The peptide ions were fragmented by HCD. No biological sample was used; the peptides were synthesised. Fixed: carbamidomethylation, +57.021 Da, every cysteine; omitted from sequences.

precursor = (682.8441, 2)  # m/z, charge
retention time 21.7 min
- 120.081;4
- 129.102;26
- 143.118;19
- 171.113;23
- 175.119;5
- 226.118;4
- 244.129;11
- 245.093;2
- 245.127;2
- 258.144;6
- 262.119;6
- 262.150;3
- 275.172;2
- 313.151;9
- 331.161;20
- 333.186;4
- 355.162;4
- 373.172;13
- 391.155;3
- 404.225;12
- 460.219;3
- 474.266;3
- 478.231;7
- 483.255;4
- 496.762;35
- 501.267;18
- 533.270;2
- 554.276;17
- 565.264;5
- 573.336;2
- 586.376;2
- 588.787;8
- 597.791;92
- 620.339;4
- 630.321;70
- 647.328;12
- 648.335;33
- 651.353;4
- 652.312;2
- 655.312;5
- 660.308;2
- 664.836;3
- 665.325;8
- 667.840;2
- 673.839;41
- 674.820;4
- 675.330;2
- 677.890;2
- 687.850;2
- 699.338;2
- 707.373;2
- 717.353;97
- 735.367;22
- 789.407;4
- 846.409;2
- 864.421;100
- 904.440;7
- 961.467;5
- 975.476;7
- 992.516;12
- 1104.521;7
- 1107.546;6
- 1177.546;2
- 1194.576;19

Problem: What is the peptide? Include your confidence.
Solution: AVSDKFSPEAASR
How sure: near certain, 99%

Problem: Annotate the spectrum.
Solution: y8 = 864.42, y7 = 717.35, y11^2 = 597.79, y6 = 630.32, p-18^2 = 673.84, y9^2 = 496.76, b6 = 648.34, b2 = 171.11, b7 = 735.37, int(SDK) = 331.16, a2 = 143.12, y11 = 1194.58, b5 = 501.27, y10^2 = 554.28, b4 = 373.17, y4 = 404.23, y12^2 = 647.33, y9 = 992.52, int(DK) = 244.13, int(SDK-18) = 313.15, y11-18^2 = 588.79, int(SDKF) = 478.23, y10 = 1107.55, b3 = 258.14, b9 = 961.47, y1 = 175.12, b5-18 = 483.26, a6 = 620.34, y3 = 333.19, b4-18 = 355.16, F immonium = 120.08, y2 = 262.15, y5 = 533.27, y2-17 = 245.13, y7-18 = 699.34, a7 = 707.37, y11-17 = 1177.55, y8-18 = 846.41

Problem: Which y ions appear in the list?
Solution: y1, y2, y3, y4, y5, y6, y7, y8, y9, y10, y11 and y12.

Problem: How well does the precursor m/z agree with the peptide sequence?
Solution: The error is +0.3 ppm relative to the theoretical m/z of 682.8439.